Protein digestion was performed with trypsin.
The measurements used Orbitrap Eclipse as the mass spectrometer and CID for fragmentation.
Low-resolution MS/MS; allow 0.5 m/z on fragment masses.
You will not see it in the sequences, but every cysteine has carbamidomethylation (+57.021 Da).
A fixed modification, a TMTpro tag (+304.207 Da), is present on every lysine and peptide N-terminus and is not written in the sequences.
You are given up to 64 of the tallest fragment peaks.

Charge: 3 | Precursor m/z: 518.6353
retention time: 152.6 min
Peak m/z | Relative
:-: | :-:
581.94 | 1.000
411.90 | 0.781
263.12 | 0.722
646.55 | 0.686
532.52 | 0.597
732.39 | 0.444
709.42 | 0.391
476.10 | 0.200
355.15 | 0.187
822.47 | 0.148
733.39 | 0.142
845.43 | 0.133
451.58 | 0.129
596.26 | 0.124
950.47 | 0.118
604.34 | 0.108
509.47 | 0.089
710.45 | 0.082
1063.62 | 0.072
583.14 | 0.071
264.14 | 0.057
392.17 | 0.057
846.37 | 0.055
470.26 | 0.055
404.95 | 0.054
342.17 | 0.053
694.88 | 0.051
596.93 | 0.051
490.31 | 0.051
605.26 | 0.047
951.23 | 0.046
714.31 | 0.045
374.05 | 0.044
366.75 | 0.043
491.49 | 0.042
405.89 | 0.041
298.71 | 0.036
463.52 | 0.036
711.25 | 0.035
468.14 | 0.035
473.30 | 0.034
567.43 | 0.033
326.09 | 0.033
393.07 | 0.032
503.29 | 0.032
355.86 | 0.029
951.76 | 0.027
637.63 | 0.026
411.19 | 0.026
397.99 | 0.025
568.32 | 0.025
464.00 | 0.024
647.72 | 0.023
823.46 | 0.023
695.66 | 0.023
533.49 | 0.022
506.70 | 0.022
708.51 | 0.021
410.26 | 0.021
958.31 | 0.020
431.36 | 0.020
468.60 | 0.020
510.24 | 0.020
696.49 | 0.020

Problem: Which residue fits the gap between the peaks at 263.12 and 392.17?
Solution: For a gap of 129.05, the match is glutamate (E), with residue mass 129.04.

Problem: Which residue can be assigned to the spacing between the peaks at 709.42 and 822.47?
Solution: Delta = 113.05; match: leucine or isoleucine (L/I) (residue mass 113.08).

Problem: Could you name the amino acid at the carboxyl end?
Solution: Phenylalanine [F].

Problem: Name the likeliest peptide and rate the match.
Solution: {"YQLLQLVEPF": "99%"}

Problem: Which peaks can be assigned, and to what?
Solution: b7++ at 581.94, b4++ at 411.90, y2 at 263.12, b8++ at 646.55, b6++ at 532.52, y6 at 732.39, b3 at 709.42, b5++ at 476.10, b3++ at 355.15, b4 at 822.47, y6 13C at 733.39, y7 at 845.43, b2 at 596.26, b5 at 950.47, y5 at 604.34, b3 13C at 710.45, b6 at 1063.62, y3 at 392.17, y7 13C at 846.37, b9++ at 694.88, y5 13C at 605.26, y4-H2O at 473.30, b4 13C at 823.46

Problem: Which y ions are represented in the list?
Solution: y2, y3, y5, y6 and y7.